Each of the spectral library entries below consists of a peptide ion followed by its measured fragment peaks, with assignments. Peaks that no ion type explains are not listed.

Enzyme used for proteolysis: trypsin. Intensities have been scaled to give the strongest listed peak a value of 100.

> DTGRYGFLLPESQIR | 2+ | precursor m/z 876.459
136.075   3 = imm(Y)
175.119   13 = y1+
271.174   1 = y2-NH3+
430.204   7 = b4+
442.196   3 = int(PESQ)
503.294   18 = y4+
633.265   1 = b6-NH3+
712.361   6 = y6-NH3+
729.388   15 = y6+
768.417   3 = y13++
780.333   2 = b7-NH3+
810.439   2 = y14-NH3++
818.944   100 = y14++
842.470   5 = y7+
867.451   10 = prec-H2O++
867.951   18 = prec-NH3++
893.426   2 = b8-NH3+
910.453   2 = b8+
955.559   4 = y8+
995.533   1 = a9+
1006.492   2 = b9-NH3+
1023.525   12 = b9+
1102.628   1 = y9+
1159.651   7 = y10+
1249.623   10 = b11+
1322.703   9 = y11+
1549.799   2 = a14+
1577.796   4 = b14+
Estimated confidence: near certain

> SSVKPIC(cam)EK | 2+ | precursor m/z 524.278
84.081   11 = imm(K-NH3)
86.096   2 = imm(L/I)
102.055   5 = imm(E)
129.102   100 = y1-H2O+
130.086   5 = y1-NH3+
133.043   2 = imm(C(cam))
147.076   8 = a2+
147.113   12 = y1+
175.071   13 = b2+
228.170   9 = int(VK)
256.129   13 = b3-H2O+
258.144   6 = y2-H2O+
274.139   1 = b3+
276.156   4 = y2+
371.177   6 = int(PIC(cam))
379.196   2 = y6-NH3++
387.713   9 = y6++
418.176   1 = y3-H2O+
436.187   11 = y3+
437.247   4 = y7++
480.762   2 = y8++
481.267   2 = y8++ M+1
500.215   4 = int(PIC(cam)E)
515.277   9 = prec-H2O++
549.267   1 = y4+
612.370   4 = b6+
628.314   5 = y5-H2O+
646.323   65 = y5+
756.404   2 = y6-H2O+
772.403   5 = b7+
774.417   16 = y6+
873.485   6 = y7+
901.450   1 = b8+
Estimated confidence: near certain